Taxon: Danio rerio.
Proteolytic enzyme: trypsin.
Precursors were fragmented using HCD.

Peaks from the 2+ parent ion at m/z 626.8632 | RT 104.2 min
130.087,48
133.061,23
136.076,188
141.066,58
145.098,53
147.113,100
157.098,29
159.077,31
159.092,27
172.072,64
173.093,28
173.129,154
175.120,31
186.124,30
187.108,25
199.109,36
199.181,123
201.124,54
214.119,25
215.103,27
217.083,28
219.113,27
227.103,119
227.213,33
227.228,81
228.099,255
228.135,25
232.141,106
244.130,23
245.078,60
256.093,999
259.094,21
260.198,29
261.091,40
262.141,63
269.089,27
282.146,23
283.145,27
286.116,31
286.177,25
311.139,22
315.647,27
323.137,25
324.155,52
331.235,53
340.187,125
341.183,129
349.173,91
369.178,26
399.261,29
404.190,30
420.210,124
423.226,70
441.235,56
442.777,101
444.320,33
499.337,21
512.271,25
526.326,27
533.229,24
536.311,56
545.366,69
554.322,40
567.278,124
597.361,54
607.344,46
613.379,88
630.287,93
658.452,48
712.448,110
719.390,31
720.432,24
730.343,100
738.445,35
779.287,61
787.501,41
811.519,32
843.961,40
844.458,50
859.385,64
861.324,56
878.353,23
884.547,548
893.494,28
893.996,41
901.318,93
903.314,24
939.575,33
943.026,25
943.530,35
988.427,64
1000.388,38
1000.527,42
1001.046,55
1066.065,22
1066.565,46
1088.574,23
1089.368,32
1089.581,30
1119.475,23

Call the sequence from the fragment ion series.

Precursor m/z = 626.8632, charge = 2+, neutral mass = 1251.712 Da.

Beginning at water plus a proton (19.018), read the y ions from the C-terminus:
y1 147.113: +128.095 = K
y2 260.198: +113.085 = L/I
y3 331.235: +71.037 = A
y4 444.320: +113.085 = L/I
y5 545.366: +101.046 = T
y6 658.452: +113.086 = L/I
y7 787.501: +129.049 = E
y8 884.547: +97.046 = P
Step from the final y ion to the whole peptide (MH+): 368.17 = an unread stretch

b series from the N-terminal end, starting value H+ (1.007):
b1 141.066: +140.059 = N with the terminal +26.02
b2 256.093: +115.027 = D
b3 369.178: +113.085 = L/I

Spectrum assigned to [+26.0157]-NDIPEITLALK (calc. 1251.707 Da). The ladders do not distinguish L from I.

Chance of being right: 85%
Ions assigned:
130.09	y1-NH3+
141.07	b1+
147.11	y1+
228.10	a2+
256.09	b2+
260.20	y2+
286.18	int TLA
331.24	y3+
340.19	int IPE
341.18	a3+
369.18	b3+
399.26	int ITLA
441.24	int PEIT
442.78	y8++
444.32	y4+
545.37	y5+
554.32	int PEITL
658.45	y6+
787.50	y7+
884.55	y8+
1089.58	b10-NH3+